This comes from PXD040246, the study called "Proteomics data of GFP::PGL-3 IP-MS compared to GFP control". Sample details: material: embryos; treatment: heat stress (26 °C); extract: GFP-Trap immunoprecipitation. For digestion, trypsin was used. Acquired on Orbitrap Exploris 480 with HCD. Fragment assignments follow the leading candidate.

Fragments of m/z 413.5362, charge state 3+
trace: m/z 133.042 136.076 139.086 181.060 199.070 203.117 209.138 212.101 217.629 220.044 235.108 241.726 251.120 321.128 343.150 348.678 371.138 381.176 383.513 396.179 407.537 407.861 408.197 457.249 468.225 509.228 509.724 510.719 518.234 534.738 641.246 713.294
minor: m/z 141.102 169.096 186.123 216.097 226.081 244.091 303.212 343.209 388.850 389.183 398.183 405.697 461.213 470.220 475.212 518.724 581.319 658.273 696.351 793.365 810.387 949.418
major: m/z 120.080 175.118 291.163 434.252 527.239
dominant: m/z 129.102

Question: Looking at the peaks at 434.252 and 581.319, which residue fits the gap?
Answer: The step is 147.067; phenylalanine (F) has residue mass 147.068 and matches it.

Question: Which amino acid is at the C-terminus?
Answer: Arginine (R).

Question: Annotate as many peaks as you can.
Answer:
120.080  imm. F
169.096  b2-NH3
175.118  y1
186.123  b2
216.097  int NE-CO
217.629  y3^2+
226.081  int NE-H2O
244.091  int NE
291.163  y4^2+
303.212  y2
321.128  b6-NH3^2+
348.678  y5^2+
405.697  y6^2+
407.861  precursor-NH3^3+
408.197  precursor-NH3^3+ isotope
434.252  y3
461.213  y7-H2O^2+
470.220  y7^2+
518.234  y8-H2O^2+
518.724  y8-NH3^2+
527.239  y8^2+
581.319  y4
641.246  b6-NH3
658.273  b6
696.351  y5
793.365  y6-NH3
810.387  y6

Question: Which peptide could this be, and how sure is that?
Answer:
  GKNENDFMKR [99%]

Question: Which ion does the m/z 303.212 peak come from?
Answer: m/z 303.212 represents y2, namely the last 2 residues (KR), charge 1+.